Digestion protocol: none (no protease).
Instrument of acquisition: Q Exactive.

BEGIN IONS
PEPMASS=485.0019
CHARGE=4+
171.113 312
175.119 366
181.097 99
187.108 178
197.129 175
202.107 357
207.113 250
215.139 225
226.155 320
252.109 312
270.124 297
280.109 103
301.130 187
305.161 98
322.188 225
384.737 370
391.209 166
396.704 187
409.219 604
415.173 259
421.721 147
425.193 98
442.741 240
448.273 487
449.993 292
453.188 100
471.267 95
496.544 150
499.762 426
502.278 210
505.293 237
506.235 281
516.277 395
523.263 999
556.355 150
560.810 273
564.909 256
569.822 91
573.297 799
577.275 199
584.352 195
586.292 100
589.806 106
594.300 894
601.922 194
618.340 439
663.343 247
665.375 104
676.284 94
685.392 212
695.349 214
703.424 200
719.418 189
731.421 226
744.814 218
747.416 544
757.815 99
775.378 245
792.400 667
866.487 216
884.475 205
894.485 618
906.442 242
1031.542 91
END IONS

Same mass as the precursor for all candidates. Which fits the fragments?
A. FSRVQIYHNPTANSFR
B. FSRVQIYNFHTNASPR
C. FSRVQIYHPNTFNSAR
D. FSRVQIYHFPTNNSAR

A - FSRVQIYHNPTANSFR.

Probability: 99%
Peak assignments: y1 (175.12) | a2 (207.11) | int HN (252.11) | int YH (301.13) | y2-NH3 (305.16) | y2 (322.19) | b3 (391.21) | y7(2+) (396.70) | y3 (409.22) | int YHN (415.17) | int SRVQ (471.27) | y4-NH3 (506.24) | b8(2+) (516.28) | y4 (523.26) | b9(2+) (573.30) | y5-NH3 (577.28) | y5 (594.30) | b5 (618.34) | b11-H2O(2+) (663.34) | y6 (695.35) | a6 (703.42) | b6 (731.42) | y7-NH3 (775.38) | y7 (792.40) | a7 (866.49) | b7 (894.49) | y8 (906.44) | b8 (1031.54)